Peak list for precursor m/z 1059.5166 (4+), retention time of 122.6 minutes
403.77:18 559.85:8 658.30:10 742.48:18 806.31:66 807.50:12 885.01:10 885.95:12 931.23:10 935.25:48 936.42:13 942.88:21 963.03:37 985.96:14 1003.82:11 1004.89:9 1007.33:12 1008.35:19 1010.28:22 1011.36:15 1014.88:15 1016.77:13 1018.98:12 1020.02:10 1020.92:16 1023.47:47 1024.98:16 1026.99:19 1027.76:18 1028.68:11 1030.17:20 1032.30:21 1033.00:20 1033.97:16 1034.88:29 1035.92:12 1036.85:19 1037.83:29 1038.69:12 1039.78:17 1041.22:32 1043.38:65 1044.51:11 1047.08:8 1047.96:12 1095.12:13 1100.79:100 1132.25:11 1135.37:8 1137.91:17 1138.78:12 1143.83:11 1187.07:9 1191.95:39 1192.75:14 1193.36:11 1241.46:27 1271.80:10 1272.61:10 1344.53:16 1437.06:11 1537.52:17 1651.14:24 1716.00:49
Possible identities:
1. (tmt)-TK(tmt)DSDIYC(cam)TLNDSNPSLC(cam)NSEAENIEPSVM(ox)K(tmt) | 0.90
PTMs: a TMT 6/10/11-plex tag on the N-terminus, a TMT 6/10/11-plex tag on K2, carbamidomethylation on C8, carbamidomethylation on C18, oxidation on M30 and a TMT 6/10/11-plex tag on K31 | Molecular formula: C168[13C]12H291N42[15N]3O65S3 | Precursor error: +1.1 ppm | Backbone bonds with an ion: 9 of 30 | Protein match: Histone-lysine N-methyltransferase SETD2 (SETD2, Q9BYW2) | Organism: Homo sapiens | Neutral mass: 4234.037 Da | Stretches of unproven order: T1-I6, Y7-D12, S13-N14, S16-L17, C18-E21, A22-E23, N24-I25, P27-K31
Peak assignments: 806.31 -> y5, 403.77 -> y5 2+, 935.25 -> y6, 1026.99 -> y16 2+, 559.85 -> b6 2+, 942.88 -> b12 2+, 1043.38 -> b14 2+, 1191.95 -> b17 2+, 1437.06 -> b21 2+, 1537.52 -> b23 2+, 1651.14 -> b25 2+, 807.50 -> y5 13C, 936.42 -> y6 13C

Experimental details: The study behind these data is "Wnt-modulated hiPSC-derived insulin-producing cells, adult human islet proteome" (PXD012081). The sample originates from Homo sapiens. Recorded for this sample: run type: fraction series; material: hiPSC-derived pancreatic endocrine cells and adult pancreatic islets (mixed in TMT pool); extract: basic pH reversed-phase peptide fraction. Proteins were proteolysed with trypsin. Fragmentation: CID; instrument: Orbitrap Fusion. Low-resolution MS/MS; allow 0.5 m/z on fragment masses.